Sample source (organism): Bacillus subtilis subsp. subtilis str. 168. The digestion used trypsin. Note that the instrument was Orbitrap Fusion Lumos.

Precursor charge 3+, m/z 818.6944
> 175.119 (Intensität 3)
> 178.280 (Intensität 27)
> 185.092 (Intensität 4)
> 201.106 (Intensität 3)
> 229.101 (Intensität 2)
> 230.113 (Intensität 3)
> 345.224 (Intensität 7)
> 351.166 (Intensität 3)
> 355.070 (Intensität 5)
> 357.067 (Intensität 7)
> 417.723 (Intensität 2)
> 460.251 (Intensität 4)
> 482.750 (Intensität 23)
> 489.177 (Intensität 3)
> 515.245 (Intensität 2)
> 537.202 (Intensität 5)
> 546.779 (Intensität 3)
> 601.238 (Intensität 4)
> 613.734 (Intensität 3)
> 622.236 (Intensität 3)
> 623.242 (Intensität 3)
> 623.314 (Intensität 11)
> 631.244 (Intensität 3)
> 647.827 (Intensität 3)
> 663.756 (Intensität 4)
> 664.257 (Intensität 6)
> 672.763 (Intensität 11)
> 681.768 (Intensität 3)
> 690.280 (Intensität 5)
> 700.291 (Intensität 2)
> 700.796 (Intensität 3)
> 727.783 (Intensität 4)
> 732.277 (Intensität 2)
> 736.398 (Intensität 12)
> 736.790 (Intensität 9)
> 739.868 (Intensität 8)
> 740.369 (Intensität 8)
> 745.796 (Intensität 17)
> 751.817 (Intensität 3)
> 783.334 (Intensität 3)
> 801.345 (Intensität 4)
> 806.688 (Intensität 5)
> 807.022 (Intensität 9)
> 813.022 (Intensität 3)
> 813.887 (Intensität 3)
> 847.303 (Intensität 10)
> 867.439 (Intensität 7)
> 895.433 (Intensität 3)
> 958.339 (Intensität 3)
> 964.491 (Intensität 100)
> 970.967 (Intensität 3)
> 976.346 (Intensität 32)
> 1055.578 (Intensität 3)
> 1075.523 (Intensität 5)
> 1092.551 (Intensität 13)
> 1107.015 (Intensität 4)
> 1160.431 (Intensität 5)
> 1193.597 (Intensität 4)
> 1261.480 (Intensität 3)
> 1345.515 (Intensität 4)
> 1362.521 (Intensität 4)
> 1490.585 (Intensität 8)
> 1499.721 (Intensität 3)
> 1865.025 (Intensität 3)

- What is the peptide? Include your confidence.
  YGHNEMDEPSTTQPMLYDAVR - 0.99

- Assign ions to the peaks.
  {"y1": 175.119, "y3": 345.224, "y4": 460.251, "y5": 623.314, "y6": 736.398, "y7": 867.439, "y8": 964.491, "y8++": 482.750, "y9": 1092.551, "y9++": 546.779, "y10": 1193.597, "y11++": 647.827, "y13++": 739.868, "b5": 601.238, "b6": 732.277, "b7": 847.303, "b8": 976.346, "b9++": 537.202, "b10": 1160.431, "b11": 1261.480, "b11++": 631.244, "b12": 1362.521, "b12++": 681.768, "b13": 1490.585, "b13++": 745.796, "y9-NH3": 1075.523, "b8-H2O": 958.339, "b11-H2O++": 622.236, "b12-H2O++": 672.763, "b13-H2O++": 736.790, "prec-NH3+++": 813.022, "internal PS": 185.092, "internal PM-CO": 201.106, "internal PM": 229.101, "internal TQ": 230.113, "internal PSTTQ": 515.245, "y13++ isotope": 740.369}